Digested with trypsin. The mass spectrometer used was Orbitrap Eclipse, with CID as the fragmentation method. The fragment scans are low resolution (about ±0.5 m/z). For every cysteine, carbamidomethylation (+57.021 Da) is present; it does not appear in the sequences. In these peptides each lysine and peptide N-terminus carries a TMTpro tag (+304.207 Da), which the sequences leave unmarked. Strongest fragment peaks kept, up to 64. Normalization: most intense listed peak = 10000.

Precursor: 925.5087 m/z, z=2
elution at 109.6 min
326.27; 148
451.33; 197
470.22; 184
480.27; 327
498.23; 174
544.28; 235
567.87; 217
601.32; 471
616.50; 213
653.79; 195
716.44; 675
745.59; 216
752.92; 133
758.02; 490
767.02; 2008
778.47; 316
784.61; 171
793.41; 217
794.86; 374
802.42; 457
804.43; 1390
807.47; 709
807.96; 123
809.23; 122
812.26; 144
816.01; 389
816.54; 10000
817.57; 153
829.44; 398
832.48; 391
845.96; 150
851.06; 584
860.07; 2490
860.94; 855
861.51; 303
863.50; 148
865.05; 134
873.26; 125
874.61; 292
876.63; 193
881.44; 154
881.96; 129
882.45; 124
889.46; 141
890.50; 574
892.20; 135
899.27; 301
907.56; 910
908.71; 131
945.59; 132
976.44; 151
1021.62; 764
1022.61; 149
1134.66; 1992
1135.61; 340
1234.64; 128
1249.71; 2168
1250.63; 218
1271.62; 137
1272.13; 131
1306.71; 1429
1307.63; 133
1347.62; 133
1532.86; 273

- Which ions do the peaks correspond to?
  544.28 is y5, 601.32 is y6, 616.50 is b3, 716.44 is y7, 745.59 is b4, 829.44 is y8, 874.61 is b5, 1021.62 is b6, 1022.61 is b6 iso1, 1134.66 is b7, 1135.61 is b7 iso1, 1249.71 is b8, 1250.63 is b8 iso1, 1306.71 is b9, 1307.63 is b9 iso1, 1532.86 is b11

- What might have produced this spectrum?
  VVIEEFLDGPEVSL (prob. 99%)